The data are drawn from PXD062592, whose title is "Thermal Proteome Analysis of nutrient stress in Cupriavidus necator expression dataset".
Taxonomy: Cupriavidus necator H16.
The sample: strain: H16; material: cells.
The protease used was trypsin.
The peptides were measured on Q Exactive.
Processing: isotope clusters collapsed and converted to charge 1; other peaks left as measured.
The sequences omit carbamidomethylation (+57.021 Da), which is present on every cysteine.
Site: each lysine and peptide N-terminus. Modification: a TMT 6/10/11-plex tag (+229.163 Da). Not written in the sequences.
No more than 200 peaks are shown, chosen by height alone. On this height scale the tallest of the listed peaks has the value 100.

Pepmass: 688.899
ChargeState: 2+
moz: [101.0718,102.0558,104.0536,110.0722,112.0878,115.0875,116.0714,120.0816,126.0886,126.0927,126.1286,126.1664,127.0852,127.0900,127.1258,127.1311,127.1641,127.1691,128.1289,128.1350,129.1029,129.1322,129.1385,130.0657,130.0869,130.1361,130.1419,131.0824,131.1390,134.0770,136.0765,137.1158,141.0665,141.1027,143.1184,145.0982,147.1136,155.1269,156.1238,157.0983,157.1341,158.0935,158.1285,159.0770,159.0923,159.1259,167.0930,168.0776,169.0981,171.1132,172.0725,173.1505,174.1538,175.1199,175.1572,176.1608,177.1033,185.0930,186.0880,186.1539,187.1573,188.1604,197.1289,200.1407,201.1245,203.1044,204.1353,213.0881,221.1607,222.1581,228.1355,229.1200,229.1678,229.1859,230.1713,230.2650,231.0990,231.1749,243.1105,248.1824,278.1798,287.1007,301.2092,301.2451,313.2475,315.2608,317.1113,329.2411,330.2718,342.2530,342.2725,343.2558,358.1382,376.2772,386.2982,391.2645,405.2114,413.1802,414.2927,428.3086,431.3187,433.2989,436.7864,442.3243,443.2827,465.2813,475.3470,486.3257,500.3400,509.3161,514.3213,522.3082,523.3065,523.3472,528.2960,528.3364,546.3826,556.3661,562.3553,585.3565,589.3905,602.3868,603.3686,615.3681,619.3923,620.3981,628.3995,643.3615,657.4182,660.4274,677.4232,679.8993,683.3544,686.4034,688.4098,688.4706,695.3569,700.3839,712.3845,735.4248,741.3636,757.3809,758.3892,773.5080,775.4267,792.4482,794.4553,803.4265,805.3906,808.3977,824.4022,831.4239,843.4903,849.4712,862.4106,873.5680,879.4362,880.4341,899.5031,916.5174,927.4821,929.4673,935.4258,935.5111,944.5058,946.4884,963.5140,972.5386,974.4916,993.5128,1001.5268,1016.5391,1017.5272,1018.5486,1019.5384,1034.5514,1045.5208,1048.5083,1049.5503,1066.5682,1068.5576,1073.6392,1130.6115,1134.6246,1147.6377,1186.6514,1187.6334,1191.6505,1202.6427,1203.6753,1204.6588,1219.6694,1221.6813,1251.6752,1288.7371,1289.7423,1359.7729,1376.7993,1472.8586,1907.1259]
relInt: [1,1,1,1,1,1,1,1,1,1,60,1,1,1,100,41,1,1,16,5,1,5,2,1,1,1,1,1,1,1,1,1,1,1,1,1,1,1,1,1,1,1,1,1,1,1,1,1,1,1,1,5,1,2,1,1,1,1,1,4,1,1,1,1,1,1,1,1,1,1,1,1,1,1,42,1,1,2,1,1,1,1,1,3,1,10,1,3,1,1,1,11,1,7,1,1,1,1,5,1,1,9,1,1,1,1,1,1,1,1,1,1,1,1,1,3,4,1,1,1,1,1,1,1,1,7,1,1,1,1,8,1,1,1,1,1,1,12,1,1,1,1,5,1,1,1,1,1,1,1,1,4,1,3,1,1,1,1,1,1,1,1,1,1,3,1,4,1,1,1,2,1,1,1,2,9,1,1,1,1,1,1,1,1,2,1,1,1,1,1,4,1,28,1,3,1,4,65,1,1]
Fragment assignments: y1 (376.2772); y2 (433.2989); y3 (546.3826); y4 (677.4232); y5 (792.4482); y6 (849.4712); y7 (963.5140); y8 (1034.5514); b1 (343.2558); b2 (414.2927); b3 (528.3364); b4 (585.3565); b5 (700.3839); b6 (831.4239); b7 (944.5058); b8 (1001.5268); y5-NH3 (775.4267); y7-NH3 (946.4884); y8-H2O (1016.5391); y8-NH3 (1017.5272); b5-NH3 (683.3544); b7-NH3 (927.4821); a1 (315.2608); a2 (386.2982); a3 (500.3400); a6 (803.4265); a7 (916.5174); precursor-H2O(2+) (679.8993); precursor (1376.7993); internal ANG (243.1105); internal NGD (287.1007); internal ANGD (358.1382); imm(M) (104.0536); tag ion (230.1713); reporter ion (126.1286); reporter ion (127.1258); reporter ion (127.1311); reporter ion (128.1289); reporter ion (128.1350); reporter ion (129.1322); reporter ion (129.1385); reporter ion (130.1361); reporter ion (130.1419); reporter ion (131.1390); tag ion M+1 (231.1749)
Leading candidate: IANGDMLGK [confident]
Modified residues: only the fixed ones
Calculated monoisotopic mass: 1375.7899 Da
Protein match: Malate dehydrogenase (mdh, Q0K8F5)
Position in protein: 25-33
Order not shown by the fragments: none